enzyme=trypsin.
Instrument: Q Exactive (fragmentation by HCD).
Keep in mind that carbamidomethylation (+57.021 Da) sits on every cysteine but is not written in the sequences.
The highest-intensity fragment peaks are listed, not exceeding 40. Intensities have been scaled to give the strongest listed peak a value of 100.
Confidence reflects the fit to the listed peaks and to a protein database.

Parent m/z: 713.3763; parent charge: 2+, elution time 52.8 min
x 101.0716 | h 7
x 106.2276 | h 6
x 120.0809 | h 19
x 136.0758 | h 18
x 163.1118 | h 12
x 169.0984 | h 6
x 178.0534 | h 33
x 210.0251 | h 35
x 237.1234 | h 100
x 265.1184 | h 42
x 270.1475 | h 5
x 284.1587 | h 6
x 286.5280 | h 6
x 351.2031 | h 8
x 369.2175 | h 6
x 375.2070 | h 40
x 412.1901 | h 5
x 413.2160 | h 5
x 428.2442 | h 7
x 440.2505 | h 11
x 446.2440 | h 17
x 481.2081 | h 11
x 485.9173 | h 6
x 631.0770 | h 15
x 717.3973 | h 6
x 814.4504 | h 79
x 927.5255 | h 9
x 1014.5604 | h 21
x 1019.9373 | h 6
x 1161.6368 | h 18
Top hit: TYFSLPATVAPMK
Match confidence: almost certain
Alternatives: n/a
Mods: none
Monoisotopic mass: 1424.7374 Da
Measured neutral mass: 1424.738 Da
Stretches of unproven order: T1-Y2, S4-L5, A7-V9, P11-K13
Annotated peaks:
  120.08 F immonium
  136.08 Y immonium
  169.10 internal-PA
  237.12 a(2)
  265.12 b(2)
  270.15 internal-PAT
  375.21 y(3)
  412.19 b(3)
  440.25 internal-PATVA
  446.24 y(4)
  481.21 b(4)-H2O
  717.40 y(7)
  814.45 y(8)
  1014.56 y(10)
  1161.64 y(11)